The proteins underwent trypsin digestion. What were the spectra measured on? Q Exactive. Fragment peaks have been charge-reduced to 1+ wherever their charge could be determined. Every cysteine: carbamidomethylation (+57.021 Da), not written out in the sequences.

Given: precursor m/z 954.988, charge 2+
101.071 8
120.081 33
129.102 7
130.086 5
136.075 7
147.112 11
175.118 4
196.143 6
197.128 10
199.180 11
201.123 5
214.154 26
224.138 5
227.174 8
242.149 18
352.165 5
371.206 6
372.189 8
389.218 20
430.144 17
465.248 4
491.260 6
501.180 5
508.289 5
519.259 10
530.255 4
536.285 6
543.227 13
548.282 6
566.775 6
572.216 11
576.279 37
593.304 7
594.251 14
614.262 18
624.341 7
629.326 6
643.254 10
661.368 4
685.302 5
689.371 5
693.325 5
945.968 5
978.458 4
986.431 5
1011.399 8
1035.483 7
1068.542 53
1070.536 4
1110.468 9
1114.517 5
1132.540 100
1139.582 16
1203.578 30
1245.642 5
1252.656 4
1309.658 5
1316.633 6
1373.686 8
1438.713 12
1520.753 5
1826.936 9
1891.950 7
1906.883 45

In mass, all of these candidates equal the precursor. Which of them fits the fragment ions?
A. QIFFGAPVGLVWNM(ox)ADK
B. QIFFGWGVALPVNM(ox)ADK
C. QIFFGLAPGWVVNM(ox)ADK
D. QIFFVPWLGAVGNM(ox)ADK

Option C, QIFFGLAPGWVVNM(ox)ADK. Tally of matched b and y ions: 9 for A, 9 for B, 14 for C and 7 for D.

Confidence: almost certain
Ions assigned: 101.071 a1, 120.081 imm F, 129.102 y1-H2O, 130.086 y1-NH3, 147.112 y1, 214.154 a2, 224.138 b2-H2O, 242.149 b2, 352.165 internal-FFG, 371.206 b3-H2O, 372.189 b3-NH3, 389.218 b3, 465.248 internal-IFFG, 508.289 a4, 519.259 b4-NH3, 530.255 y5-CH4SO, 536.285 b4, 566.775 y10^2, 576.279 b5-NH3, 593.304 b5, 594.251 y5, 629.326 y6-CH4SO, 689.371 b6-NH3, 693.325 y6, 945.968 p-H2O^2, 978.458 y8, 1035.483 y9, 1068.542 y10-CH4SO, 1114.517 y10-H2O, 1132.540 y10, 1139.582 y11-CH4SO, 1203.578 y11, 1252.656 y12-CH4SO, 1373.686 y13, 1520.753 y14